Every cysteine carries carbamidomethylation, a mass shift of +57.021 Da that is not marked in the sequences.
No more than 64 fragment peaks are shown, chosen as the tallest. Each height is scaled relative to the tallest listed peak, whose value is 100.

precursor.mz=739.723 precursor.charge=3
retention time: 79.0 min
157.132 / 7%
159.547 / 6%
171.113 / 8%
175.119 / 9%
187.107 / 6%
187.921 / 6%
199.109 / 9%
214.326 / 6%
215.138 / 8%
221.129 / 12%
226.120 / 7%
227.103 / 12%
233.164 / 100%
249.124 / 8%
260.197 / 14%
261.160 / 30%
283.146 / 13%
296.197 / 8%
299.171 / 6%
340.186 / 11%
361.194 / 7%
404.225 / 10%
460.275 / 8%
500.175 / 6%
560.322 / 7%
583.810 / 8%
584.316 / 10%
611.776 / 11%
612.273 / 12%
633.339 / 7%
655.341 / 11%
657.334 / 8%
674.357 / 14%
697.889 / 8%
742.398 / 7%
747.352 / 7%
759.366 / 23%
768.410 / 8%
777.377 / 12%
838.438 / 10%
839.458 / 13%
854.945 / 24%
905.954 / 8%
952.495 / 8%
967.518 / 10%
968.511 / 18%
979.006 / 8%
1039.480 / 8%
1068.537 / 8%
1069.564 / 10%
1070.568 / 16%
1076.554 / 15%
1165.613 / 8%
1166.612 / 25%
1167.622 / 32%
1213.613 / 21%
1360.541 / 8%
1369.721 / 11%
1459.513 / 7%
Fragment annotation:
| m/z | ion |
|---|---|
| 233.164 | a2+ |
| 261.160 | b2+ |
| 854.945 | y15++ |
| 759.366 | y6-H2O+ |
| 1213.613 | y10+ |
| 1076.554 | y9+ |
| 260.197 | y2+ |
| 777.377 | y6+ |
| 340.186 | internal-PEL |
| 1369.721 | y12+ |
| 460.275 | y4+ |
| 979.006 | y17++ |
| 633.339 | internal-PELGVH |
Peptide candidates:
#1 FIFTPELGVHSLVW[+15.9949]DEALK (40%)

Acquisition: Species: Aspergillus brasiliensis CBS 101740. The sample: strain: CBS 101740; material: conidia; treatment: untreated control; dose: 0 J/cm2. Proteins were digested with trypsin. MS used: Q Exactive HF.